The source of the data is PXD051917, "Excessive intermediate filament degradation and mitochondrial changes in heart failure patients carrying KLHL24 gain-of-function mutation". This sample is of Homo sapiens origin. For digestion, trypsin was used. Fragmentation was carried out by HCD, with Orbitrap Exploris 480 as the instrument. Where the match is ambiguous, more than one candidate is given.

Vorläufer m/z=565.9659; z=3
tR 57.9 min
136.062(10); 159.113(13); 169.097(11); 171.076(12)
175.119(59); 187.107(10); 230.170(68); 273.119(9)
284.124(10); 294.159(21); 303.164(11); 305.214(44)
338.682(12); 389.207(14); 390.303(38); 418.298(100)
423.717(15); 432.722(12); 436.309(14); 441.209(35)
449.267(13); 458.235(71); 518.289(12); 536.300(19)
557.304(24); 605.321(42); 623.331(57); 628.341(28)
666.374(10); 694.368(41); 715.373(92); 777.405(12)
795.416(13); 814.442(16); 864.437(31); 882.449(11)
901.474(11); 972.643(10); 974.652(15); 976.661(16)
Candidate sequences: {"(tmtpro)-GSSSATSVSAVPADR": "99%"}
Molecular formula: C63[13C]7H119N19[15N]2O27
Precursor mass error: -0.1 ppm
Share of listed intensity explained: 65%
Backbone bonds with an ion: 11 of 14
From protein: Zinc finger protein 185 (ZNF185, O15231)
Species: Homo sapiens
Measured neutral mass: 1694.876 Da
Residues the ladder does not order: G1-S2, P12-D14
What each peak is: 159.11 [internal SV-CO], 169.10 [internal PA], 175.12 [y1], 187.11 [internal SV], 273.12 [y2-NH3], 284.12 [internal PAD], 305.21 [intact tag], 441.21 [y4-NH3], 449.27 [b2], 458.24 [y4], 518.29 [b3-H2O], 536.30 [b3], 557.30 [y5], 605.32 [b4-H2O], 623.33 [b4], 628.34 [y6], 666.37 [a5], 694.37 [b5], 715.37 [y7], 777.41 [b6-H2O], 795.42 [b6], 814.44 [y8], 864.44 [b7-H2O], 882.45 [b7], 901.47 [y9]